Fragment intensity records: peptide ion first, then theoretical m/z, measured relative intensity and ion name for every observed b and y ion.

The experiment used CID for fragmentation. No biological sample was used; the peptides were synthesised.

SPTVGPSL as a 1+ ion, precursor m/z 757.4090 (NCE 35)
219.134 20 y2
286.140 60 b3
316.187 500 y3
373.208 999 y4
385.208 310 b4
442.230 659 b5
472.277 879 y5
539.282 60 b6
573.324 460 y6
626.314 450 b7
670.377 80 y7

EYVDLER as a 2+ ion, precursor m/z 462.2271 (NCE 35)
175.119 150 y1
293.113 40 b2
304.162 589 y2
316.174 220 y5²⁺
392.182 20 b3
417.246 370 y3
532.273 999 y4
631.341 230 y5

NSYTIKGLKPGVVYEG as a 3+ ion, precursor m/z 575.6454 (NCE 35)
205.082 50 y2
365.146 50 b3
368.145 125 y3
424.729 75 y8²⁺
466.193 50 b4
467.214 325 y4
481.271 700 y9²⁺
503.290 150 b9²⁺
509.782 50 y10²⁺
566.282 125 y5
630.372 125 y12²⁺
679.396 375 b13²⁺
680.895 150 y13²⁺
707.372 50 b6
720.356 75 y7
760.927 999 b14²⁺
762.427 300 y14²⁺
805.943 50 y15²⁺
825.448 425 b15²⁺
848.451 100 y8
877.478 150 b8
961.535 450 y9

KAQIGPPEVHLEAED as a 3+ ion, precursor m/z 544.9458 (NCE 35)
334.124 20 y3
498.303 10 b5
650.356 150 b12²⁺
685.875 170 b13²⁺
750.396 999 b14²⁺

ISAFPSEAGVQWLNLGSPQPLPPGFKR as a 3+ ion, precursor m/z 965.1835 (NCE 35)
419.229 399 b4
701.409 200 y6
904.004 200 y16²⁺
1046.078 999 y19²⁺
1081.597 799 y20²⁺
1146.118 399 y21²⁺
1189.634 599 y22²⁺
1311.695 799 y24²⁺
1347.214 799 y25²⁺

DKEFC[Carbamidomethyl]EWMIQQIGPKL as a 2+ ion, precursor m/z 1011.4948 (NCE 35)
357.250 95 y3
373.172 83 b3
414.271 404 y4
514.302 12 y9²⁺
520.240 107 b4
527.355 202 y5
563.720 24 b8²⁺
607.342 36 y10²⁺
620.262 12 b9²⁺
655.414 178 y6
671.863 48 y11²⁺
680.271 131 b5
684.292 24 b10²⁺
748.321 107 b11²⁺
751.878 36 y12²⁺
783.472 654 y7
804.863 71 b12²⁺
809.313 321 b6
825.413 143 y13²⁺
833.374 48 b13²⁺
881.900 131 b14²⁺
889.934 95 y14²⁺
896.556 844 y8
945.948 452 b15²⁺
953.981 999 y15²⁺
995.393 345 b7
1027.597 630 y9
1126.433 369 b8
1213.676 725 y10
1239.517 511 b9
1342.719 357 y11
1367.576 202 b10
1495.634 166 b11
1502.749 428 y12
1608.719 559 b12
1649.818 321 y13
1665.740 190 b13
1778.860 131 y14